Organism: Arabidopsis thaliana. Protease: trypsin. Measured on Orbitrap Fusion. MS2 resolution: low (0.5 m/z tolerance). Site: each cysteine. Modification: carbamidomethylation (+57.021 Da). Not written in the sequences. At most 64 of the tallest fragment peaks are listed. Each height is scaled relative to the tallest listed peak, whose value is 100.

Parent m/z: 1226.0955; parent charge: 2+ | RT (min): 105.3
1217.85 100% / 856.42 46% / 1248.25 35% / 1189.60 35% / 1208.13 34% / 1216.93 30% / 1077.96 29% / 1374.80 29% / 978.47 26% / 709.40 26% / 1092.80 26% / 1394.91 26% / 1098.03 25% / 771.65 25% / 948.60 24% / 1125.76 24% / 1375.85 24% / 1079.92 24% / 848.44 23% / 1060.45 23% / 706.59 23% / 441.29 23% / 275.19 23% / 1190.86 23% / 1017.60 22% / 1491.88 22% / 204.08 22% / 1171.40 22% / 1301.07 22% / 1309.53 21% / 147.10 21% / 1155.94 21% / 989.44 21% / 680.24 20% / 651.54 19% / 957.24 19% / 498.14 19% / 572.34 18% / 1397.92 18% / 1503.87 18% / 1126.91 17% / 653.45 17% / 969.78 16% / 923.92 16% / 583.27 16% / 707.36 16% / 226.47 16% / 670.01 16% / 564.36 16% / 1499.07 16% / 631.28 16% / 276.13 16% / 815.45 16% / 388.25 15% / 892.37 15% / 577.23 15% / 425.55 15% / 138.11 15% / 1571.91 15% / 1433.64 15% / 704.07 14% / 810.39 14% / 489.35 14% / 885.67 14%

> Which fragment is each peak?
147.10 (y_1), 204.08 (y_2), 275.19 (y_3), 388.25 (y_4), 489.35 (y_5), 709.40 (y_7), 815.45 (b_9-H2O), 856.42 (y_8), 948.60 (b_10), 1060.45 (b_11-NH3), 1125.76 (y_22^2+), 1189.60 (y_11), 1216.93 (precursor-H2O^2+), 1374.80 (y_13), 1375.85 (y_13 isotope), 1503.87 (y_14)

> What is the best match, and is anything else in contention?
NSGLGGLSFDEGQFSVFGYTIAGK (prob. 99%)

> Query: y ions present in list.
y1, y2, y3, y4, y5, y7, y8, y11, y13, y14 and y22.

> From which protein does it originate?
Peptidyl-prolyl cis-trans isomerase CYP37, chloroplastic (CYP37, P82869), residues 406 to 429; number of other genes with the same peptide: 1.

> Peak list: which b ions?
b10.